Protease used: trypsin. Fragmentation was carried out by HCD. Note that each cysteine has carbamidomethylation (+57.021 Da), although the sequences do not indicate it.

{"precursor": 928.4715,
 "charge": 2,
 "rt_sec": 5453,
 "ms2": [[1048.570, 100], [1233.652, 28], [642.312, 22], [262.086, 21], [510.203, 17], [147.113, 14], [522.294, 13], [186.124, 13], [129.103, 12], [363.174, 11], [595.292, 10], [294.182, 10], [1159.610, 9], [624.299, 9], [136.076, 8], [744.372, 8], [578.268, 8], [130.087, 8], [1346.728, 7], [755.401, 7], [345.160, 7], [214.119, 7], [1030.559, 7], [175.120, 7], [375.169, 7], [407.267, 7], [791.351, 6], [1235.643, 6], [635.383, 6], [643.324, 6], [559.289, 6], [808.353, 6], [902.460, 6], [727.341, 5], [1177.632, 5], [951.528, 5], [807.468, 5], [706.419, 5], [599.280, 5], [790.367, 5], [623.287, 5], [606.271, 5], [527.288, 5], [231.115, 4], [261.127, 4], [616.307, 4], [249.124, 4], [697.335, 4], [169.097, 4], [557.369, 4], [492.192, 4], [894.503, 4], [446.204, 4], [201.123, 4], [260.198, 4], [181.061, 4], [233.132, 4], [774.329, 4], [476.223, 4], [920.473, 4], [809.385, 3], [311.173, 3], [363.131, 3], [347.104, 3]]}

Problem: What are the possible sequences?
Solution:
* FTNM(+15.99)LGQPGSTALDLFK, 0.99

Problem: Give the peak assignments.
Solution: 1048.57 (y10), 1233.65 (y12), 262.09 (int(NM(+15.99))), 510.20 (b4), 147.11 (y1), 522.29 (y4), 129.10 (y1-H2O), 595.29 (a5), 294.18 (y2), 1159.61 (y11-NH3), 744.37 (b7-CH4SO), 130.09 (y1-NH3), 1346.73 (y13), 345.16 (b3-H2O), 1030.56 (y10-H2O), 375.17 (int(NM(+15.99)L)), 407.27 (y3), 635.38 (y5), 559.29 (b5-CH4SO), 807.47 (y7), 706.42 (y6), 623.29 (b5), 231.12 (b2-H2O), 261.13 (int(M(+15.99)L)), 616.31 (b6-CH4SO), 249.12 (b2), 492.19 (b4-H2O), 894.50 (y8), 446.20 (b4-CH4SO), 233.13 (int(M(+15.99)L-CO))

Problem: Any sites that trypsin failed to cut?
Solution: There are none.

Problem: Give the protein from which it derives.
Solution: Pre-mRNA-processing factor 40 homolog A (PRPF40A, O75400), residues 646 to 662.

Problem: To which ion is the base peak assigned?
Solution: Peak at m/z 1048.570, assigned y10: the last 10 residues (PGSTALDLFK), charge 1+.

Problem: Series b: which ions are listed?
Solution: b2, b4 and b5.